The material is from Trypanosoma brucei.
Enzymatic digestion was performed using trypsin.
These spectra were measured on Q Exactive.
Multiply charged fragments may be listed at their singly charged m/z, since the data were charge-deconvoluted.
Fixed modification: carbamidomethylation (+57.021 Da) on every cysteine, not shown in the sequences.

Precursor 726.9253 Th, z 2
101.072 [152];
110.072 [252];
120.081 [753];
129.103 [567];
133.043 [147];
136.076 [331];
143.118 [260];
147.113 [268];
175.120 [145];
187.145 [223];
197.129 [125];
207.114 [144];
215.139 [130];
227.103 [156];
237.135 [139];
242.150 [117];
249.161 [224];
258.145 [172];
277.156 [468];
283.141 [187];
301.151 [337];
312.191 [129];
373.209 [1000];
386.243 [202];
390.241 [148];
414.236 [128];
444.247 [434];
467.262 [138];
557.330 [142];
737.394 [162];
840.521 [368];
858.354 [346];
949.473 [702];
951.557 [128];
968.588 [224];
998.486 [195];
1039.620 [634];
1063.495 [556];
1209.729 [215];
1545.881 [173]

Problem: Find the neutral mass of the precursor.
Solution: Multiplying (m/z − 1.00728) by 2 gives a neutral mass of 1451.836 Da.

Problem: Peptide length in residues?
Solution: 15 residues in total.

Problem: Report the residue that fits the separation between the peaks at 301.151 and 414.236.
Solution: The spacing of 113.085 matches leucine or isoleucine (L/I), whose residue mass is 113.084.

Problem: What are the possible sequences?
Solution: SGVGLAQLGLLAPEK, 0.99

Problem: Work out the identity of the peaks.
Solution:
* 147.11 = y1
* 373.21 = y3
* 444.25 = y4
* 557.33 = y5
* 840.52 = y8
* 968.59 = y9
* 1039.62 = y10
* 1209.73 = y12
* 301.15 = b4
* 414.24 = b5
* 129.10 = y1-H2O
* 258.15 = y2-H2O
* 951.56 = y9-NH3
* 283.14 = b4-H2O
* 467.26 = b6-H2O
* 386.24 = a5
* 242.15 = internal GLA
* 101.07 = immonium Q

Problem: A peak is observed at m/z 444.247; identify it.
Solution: What appears at m/z 444.247 is y4, namely the last 4 residues (APEK), charge 1+.